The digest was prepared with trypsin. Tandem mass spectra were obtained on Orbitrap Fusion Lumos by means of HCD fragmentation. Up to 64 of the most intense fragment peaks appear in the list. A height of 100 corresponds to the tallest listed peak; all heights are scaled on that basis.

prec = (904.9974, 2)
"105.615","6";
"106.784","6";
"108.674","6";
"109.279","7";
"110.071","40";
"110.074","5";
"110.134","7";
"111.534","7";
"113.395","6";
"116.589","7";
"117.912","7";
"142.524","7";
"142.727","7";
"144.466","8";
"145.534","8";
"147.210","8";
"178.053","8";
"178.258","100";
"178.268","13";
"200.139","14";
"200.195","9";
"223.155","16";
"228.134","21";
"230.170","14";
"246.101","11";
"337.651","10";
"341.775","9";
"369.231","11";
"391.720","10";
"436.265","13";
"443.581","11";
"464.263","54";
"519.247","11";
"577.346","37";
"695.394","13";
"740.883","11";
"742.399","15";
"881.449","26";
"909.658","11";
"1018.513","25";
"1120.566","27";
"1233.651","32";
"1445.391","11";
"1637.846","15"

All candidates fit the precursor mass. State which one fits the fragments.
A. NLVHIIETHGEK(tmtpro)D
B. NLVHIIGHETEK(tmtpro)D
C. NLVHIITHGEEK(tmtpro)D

NLVHIITHGEEK(tmtpro)D, listed as C. Compare the matched b and y ions: 4 for A, 4 for B and 6 for C.

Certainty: firm
Peaks accounted for:
  464.263 b4
  110.071 imm(H)
  577.346 b5
  881.449 y5
  1018.513 y6
  228.134 b2
  200.139 a2
  695.394 y3
  436.265 a4